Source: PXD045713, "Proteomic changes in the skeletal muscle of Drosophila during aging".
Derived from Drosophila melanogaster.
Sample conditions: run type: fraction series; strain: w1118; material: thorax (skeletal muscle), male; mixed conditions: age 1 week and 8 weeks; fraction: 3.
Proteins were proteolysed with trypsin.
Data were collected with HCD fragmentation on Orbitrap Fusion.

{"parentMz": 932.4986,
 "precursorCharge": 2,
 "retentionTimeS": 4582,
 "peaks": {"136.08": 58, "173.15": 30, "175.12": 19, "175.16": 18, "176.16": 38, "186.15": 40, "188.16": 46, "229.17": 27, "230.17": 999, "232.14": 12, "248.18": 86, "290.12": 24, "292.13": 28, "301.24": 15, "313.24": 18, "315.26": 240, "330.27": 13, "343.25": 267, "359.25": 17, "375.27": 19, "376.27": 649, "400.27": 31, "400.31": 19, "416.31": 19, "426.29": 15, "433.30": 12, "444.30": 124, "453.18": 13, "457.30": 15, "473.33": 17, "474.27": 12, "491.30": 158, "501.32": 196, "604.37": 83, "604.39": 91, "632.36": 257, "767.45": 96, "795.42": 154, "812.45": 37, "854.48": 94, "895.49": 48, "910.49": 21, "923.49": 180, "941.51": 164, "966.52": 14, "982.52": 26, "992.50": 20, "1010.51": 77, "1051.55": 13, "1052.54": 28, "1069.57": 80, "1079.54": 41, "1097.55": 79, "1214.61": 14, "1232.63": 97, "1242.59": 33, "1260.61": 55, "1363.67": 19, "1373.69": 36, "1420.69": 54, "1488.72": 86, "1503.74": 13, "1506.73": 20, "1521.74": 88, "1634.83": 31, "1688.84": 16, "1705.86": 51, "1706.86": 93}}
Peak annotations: {"immonium Y": 136.08, "whole tag": 230.17, "int TGM": 290.12, "int YQ": 292.13, "a1": 315.26, "b1": 343.25, "y1-NH3": 359.25, "y1": 376.27, "a2": 416.31, "b2-H2O": 426.29, "b2": 444.30, "int TGMY": 453.18, "a3": 473.33, "y2-NH3": 474.27, "y2": 491.30, "b3": 501.32, "a4": 604.37, "y3": 604.39, "b4": 632.36, "y4": 767.45, "b5": 795.42, "y5": 854.48, "a6": 895.49, "b6": 923.49, "y6": 941.51, "a7": 982.52, "b7-H2O": 992.50, "b7": 1010.51, "y7-H2O": 1051.55, "y7-NH3": 1052.54, "y7": 1069.57, "b8-H2O": 1079.54, "b8": 1097.55, "y8-H2O": 1214.61, "y8": 1232.63, "b9-H2O": 1242.59, "b9": 1260.61, "y9": 1363.67, "b10": 1373.69, "y10": 1420.69, "b11": 1488.72, "y11-H2O": 1503.74, "y11": 1521.74}
Match: (tmt)-ITGMYQSSYLDK(tmt) (confident)
Chemical formula: C78[13C]8H136N16[15N]2O25S
Calculated monoisotopic mass: 1862.9854 Da
Precursor mass error: -1.5 ppm
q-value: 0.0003
Neutral mass: 1862.983 Da
Order taken from the database: none